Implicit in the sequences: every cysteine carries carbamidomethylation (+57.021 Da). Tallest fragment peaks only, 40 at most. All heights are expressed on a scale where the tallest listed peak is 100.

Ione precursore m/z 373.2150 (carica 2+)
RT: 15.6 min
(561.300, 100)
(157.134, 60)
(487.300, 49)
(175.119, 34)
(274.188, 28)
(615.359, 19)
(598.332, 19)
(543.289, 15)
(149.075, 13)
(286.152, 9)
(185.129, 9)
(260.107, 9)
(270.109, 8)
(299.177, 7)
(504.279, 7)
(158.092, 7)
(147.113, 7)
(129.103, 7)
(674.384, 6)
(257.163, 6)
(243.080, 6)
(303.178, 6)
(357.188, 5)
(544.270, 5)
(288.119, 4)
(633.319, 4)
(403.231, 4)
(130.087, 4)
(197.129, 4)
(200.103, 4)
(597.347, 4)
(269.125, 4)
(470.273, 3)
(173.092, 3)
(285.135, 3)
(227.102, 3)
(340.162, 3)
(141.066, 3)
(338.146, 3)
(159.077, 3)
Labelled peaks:
- 175.119: y1
- 274.188: y2
- 403.231: y3
- 504.279: y4
- 561.300: y5
- 674.384: y6
- 185.129: b2
- 158.092: y1-NH3
- 257.163: y2-NH3
- 543.289: y5-H2O
- 544.270: y5-NH3
- 157.134: a2
- 141.066: internal-GT-H2O
- 159.077: internal-GT
- 270.109: internal-GTE-H2O
- 288.119: internal-GTE
Likeliest peptide: ALGTEVR
Match confidence: 0.99
Calculated monoisotopic mass: 744.4130 Da
Bond coverage: 6 of 6
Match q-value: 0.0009
Precursor neutral mass: 744.415 Da
Residues the ladder does not order: none

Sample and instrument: This one is from Moorella thermoacetica ATCC 39073. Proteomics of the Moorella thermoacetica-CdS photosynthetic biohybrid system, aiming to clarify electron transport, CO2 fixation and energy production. Sample conditions: strain: ATCC 39073. Peptides were generated by digestion with trypsin. Fragment spectra were generated by HCD and measured on Orbitrap Fusion Lumos.